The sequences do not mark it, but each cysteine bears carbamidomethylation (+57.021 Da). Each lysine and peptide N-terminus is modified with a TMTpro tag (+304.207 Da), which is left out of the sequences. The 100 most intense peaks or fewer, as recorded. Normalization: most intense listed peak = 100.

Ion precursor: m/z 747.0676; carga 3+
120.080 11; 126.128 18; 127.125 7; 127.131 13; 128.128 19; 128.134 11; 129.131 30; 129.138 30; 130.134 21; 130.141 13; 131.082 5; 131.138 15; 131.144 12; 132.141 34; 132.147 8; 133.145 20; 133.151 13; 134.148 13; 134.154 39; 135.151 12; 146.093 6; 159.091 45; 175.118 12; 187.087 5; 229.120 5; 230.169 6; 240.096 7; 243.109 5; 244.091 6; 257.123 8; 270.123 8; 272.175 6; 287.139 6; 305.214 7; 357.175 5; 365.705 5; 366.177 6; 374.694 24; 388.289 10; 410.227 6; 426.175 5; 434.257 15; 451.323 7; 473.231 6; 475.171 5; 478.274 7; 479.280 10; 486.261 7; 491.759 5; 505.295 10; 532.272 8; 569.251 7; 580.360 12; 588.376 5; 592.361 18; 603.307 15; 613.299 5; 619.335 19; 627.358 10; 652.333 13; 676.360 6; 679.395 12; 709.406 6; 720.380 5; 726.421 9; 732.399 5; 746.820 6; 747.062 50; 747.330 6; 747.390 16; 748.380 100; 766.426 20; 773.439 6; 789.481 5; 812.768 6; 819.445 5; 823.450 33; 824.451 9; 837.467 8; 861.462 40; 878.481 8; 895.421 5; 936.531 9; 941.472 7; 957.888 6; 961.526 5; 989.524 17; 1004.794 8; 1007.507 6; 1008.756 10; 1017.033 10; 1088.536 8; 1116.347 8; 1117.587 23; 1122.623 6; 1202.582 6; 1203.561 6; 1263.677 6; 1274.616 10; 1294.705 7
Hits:
- EANELQQWINEKE, probability 0.99
Precursor error: +1.4 ppm | Intensity explained: 53% | Cleavages seen: 10 of 12 | Precursor neutral mass: 2238.181 Da | Residues the ladder does not order: E4-L5, K12-E13
Annotated peaks:
mz,ion
126.13,reporter ion
127.13,reporter ion
127.13,reporter ion
128.13,reporter ion
128.13,reporter ion
129.13,reporter ion
129.14,reporter ion
130.13,reporter ion
130.14,reporter ion
131.14,reporter ion
131.14,reporter ion
132.14,reporter ion
132.15,reporter ion
133.15,reporter ion
133.15,reporter ion
134.15,reporter ion
134.15,reporter ion
135.15,reporter ion
159.09,Imm-W
305.21,tag ion
357.18,int(NEL)
434.26,b1
505.30,b2
580.36,y2
619.34,b3
709.41,y3
747.06,precursor+++
747.39,precursor+++ iso1
789.48,int(INEK)
823.45,y4
824.45,y4 iso1
861.46,b5
936.53,y5
961.53,a6
989.52,b6
1117.59,b7
1122.62,y6

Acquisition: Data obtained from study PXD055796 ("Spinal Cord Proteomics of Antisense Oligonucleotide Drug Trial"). The sample originates from Homo sapiens. Recorded for this sample: run type: fraction series; material: spinal cord tissue; extract: high-pH reversed-phase peptide fraction; fraction: 62. Cleavage enzyme: trypsin. The fragmentation method was HCD, and the measurements were made on Orbitrap Astral.